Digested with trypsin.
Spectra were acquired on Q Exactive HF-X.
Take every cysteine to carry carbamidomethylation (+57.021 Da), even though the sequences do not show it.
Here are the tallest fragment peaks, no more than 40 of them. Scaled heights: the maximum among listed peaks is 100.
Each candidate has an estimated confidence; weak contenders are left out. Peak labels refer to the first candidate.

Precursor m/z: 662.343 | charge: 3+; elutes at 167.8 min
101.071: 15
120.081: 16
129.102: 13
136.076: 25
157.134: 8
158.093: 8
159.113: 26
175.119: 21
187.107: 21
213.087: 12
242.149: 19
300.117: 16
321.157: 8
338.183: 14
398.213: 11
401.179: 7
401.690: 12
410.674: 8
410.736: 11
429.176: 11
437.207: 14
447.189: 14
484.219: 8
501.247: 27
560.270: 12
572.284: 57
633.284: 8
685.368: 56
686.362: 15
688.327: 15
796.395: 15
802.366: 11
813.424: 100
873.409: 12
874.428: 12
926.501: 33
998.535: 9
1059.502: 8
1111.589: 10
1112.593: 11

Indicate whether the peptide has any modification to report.
No, nothing to report.

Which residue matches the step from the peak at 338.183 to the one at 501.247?
Observed difference: 163.064. Matching residue: tyrosine (Y). Residue mass: 163.063.

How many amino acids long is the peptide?
Its length is 17 residues.

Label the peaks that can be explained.
y_1+ 175.119, y_2+ 338.183, y_3+ 501.247, y_4+ 572.284, y_5+ 685.368, y_6+ 813.424, y_7+ 926.501, y_9+ 1111.589, b_2+ 187.107, b_6+ 633.284, b_8+ 874.428, b_10+ 1059.502, y_1-NH3+ 158.093, y_2-NH3+ 321.157, y_3-NH3+ 484.219, y_6-NH3+ 796.395, a_2+ 159.113, PD internal 213.087, IQ internal 242.149, SPD internal 300.117, PDSF internal 447.189, PDSFI internal 560.270, PDSFIQ internal 688.327, immonium Q 101.071, immonium F 120.081, immonium Y 136.076, y_9+ isotope 1112.593

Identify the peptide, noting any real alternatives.
VSPDSFIQNAIQLAYYR (firm, 99%)

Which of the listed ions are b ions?
b2, b6, b8 and b10.

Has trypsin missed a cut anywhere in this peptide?
No site was missed.